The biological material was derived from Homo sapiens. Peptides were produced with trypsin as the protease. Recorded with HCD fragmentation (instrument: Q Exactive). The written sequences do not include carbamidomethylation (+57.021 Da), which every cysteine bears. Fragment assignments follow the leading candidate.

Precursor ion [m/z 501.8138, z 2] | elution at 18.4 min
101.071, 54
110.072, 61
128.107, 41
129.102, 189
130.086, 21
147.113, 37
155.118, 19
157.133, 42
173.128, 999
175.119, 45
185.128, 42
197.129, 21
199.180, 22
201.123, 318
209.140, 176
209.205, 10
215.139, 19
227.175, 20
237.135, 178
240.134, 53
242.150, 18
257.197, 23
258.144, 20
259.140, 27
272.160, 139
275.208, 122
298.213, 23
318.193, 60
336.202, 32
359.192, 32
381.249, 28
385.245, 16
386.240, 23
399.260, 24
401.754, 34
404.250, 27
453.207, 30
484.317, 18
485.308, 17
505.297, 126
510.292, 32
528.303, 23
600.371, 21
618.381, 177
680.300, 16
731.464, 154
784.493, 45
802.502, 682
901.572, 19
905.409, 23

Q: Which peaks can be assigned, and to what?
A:
* 147.11 = y1 +K
* 275.21 = y2 +K
* 404.25 = y3 +E
* 505.30 = y4 +T
* 618.38 = y5 +L
* 731.46 = y6 +L
* 802.50 = y7 +A
* 401.75 = y7++
* 901.57 = y8 +V
* 201.12 = b2 +TV
* 272.16 = b3 +A
* 385.25 = b4 +L
* 129.10 = y1-H2O
* 130.09 = y1-NH3
* 257.20 = y2-H2O
* 386.24 = y3-H2O
* 600.37 = y5-H2O
* 784.49 = y7-H2O
* 173.13 = a2
* 157.13 = int AL-CO
* 185.13 = int AL
* 197.13 = int LT-H2O
* 199.18 = int LL-CO
* 215.14 = int LT
* 227.18 = int LL
* 240.13 = int EK-H2O
* 258.14 = int EK
* 298.21 = int ALL
* 359.19 = int TEK
* 399.26 = int ALLT

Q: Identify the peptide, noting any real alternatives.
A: {"TVALLTEKK": 0.99}

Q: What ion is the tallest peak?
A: Assignment for m/z 173.128: a2, i.e. the first 2 residues (TV), charge 1+, minus CO.

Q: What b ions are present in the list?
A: b2, b3 and b4.